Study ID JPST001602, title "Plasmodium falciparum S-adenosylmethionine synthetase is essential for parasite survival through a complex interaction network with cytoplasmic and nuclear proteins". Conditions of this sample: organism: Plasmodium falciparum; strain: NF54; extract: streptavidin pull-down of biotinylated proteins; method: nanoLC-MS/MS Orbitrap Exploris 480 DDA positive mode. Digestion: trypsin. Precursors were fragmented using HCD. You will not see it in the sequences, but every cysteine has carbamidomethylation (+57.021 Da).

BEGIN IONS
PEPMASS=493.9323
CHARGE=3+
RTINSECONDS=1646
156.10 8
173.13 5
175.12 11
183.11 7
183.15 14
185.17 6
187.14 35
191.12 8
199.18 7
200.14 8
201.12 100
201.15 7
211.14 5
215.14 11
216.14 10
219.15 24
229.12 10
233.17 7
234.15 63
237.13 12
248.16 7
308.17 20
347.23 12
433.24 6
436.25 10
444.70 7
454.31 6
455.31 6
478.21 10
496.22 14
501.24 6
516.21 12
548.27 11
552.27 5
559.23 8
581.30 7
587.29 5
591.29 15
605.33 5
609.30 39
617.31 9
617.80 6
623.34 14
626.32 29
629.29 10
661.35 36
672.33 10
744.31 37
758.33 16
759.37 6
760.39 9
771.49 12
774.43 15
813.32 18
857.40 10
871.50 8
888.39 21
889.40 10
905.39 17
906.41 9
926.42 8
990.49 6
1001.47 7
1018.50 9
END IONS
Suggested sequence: VHGDSLPILDNATK
ID confidence: firm, 99%
Chemical formula: C64H106N18O22; Theoretical neutral mass: 1478.7729 Da; Precursor mass error: +1.5 ppm; Bonds covered: 9 of 13; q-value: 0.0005; Neutral mass: 1478.775 Da; Order not shown by the fragments: V1-H2, G3-S5, T13-K14
Annotated peaks: 248.16 -> y2 | 433.24 -> y4 | 548.27 -> y5 | 661.35 -> y6 | 774.43 -> y7 | 871.50 -> y8 | 436.25 -> y8 2+ | 237.13 -> b2 | 496.22 -> b5 | 609.30 -> b6 | 581.30 -> b11 2+ | 478.21 -> b5-H2O | 591.29 -> b6-H2O
Likely co-fragmented peptide: DIDREDIEFISK, 3+, precursor 493.92. Ions: 229.12 -> b2 | 234.15 -> y2 | 347.23 -> y3 | 623.34 -> y5 | 629.29 -> b5 | 857.40 -> b7